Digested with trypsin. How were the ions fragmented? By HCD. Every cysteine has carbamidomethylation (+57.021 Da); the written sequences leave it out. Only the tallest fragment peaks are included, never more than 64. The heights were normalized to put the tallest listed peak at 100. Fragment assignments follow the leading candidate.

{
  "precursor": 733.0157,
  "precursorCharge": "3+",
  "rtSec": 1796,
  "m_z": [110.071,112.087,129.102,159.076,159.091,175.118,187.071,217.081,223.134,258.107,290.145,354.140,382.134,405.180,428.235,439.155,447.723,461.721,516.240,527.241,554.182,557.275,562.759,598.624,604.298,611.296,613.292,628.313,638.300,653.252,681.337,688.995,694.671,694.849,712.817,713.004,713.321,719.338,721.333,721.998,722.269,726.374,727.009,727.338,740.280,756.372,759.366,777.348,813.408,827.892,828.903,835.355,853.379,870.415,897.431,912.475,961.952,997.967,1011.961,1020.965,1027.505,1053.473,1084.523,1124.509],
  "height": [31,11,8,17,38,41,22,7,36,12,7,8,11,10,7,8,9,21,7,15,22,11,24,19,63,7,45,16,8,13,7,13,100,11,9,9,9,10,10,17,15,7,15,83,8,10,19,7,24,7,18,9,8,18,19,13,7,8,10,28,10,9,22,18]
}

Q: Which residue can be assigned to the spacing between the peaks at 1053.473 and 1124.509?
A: The step is 71.036; alanine (A) has residue mass 71.037 and matches it.

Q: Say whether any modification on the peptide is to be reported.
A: No modifications to list.

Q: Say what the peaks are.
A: 175.118 (y1 +R), 223.134 (y3^2 +NR), 638.300 (y10^2), 694.849 (y11^2 +L), 759.366 (y12^2 +E), 694.671 (y17^3), 187.071 (b2 +DA), 258.107 (b3 +A), 405.180 (b7^2), 461.721 (b8^2 +L), 1053.473 (b9 +M), 527.241 (b9^2), 1124.509 (b10 +A), 562.759 (b10^2), 712.817 (b12^2 +WN), 1011.961 (b17^2), 428.235 (y3-NH3), 557.275 (y4-NH3), 628.313 (y5-NH3), 756.372 (y6-NH3), 870.415 (y7-NH3), 828.903 (y13-NH3^2), 897.431 (y14-NH3^2), 961.952 (y15-NH3^2), 159.076 (a2), 727.009 (prec-H2O^3), 727.338 (prec-NH3^3), 110.071 (H immonium), 112.087 (R-NH3 immonium), 159.091 (W immonium), 713.321 (b12^2 13C)

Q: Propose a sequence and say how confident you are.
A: DAAEHRELMAWNQAENRR
Reliability: near certain, 99%